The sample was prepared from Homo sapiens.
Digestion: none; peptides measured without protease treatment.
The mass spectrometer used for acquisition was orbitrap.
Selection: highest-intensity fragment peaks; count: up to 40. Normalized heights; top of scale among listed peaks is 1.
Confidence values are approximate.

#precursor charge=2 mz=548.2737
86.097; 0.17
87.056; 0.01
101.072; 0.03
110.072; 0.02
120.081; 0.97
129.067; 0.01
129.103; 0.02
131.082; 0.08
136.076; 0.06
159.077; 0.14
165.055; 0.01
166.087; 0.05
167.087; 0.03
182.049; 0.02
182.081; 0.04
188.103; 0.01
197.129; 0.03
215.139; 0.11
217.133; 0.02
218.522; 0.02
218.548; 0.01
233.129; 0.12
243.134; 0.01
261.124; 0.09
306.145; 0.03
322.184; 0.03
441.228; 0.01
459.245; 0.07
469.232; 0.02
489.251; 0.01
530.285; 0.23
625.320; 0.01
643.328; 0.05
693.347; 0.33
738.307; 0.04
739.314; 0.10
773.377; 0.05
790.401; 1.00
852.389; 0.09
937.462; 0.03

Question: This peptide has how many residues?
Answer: Number of residues: 9.

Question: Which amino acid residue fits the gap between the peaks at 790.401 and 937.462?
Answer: Spacing 147.061 -> phenylalanine (F), residue mass 147.068.

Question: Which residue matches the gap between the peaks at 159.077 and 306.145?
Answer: The difference is 147.068, which corresponds to phenylalanine (F), residue mass 147.068.

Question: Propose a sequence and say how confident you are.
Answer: SAFPYAHRF
Match confidence: confident

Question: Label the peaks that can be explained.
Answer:
| m/z | ion |
|---|---|
| 166.087 | y1 |
| 322.184 | y2 |
| 459.245 | y3 |
| 530.285 | y4 |
| 693.347 | y5 |
| 790.401 | y6 |
| 937.462 | y7 |
| 469.232 | y7 2+ |
| 159.077 | b2 |
| 306.145 | b3 |
| 773.377 | y6-NH3 |
| 131.082 | a2 |
| 233.129 | int. PY-CO |
| 261.124 | int. PY |
| 625.320 | int. PYAHR |
| 110.072 | imm(H) |
| 120.081 | imm(F) |
| 136.076 | imm(Y) |

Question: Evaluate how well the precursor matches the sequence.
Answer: The calculated m/z equals 548.2722; accordingly, the error equals +2.8 ppm.

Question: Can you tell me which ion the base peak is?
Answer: The peak at m/z 790.401 is the ion y6, which here means the last 6 residues (PYAHRF), charge 1+.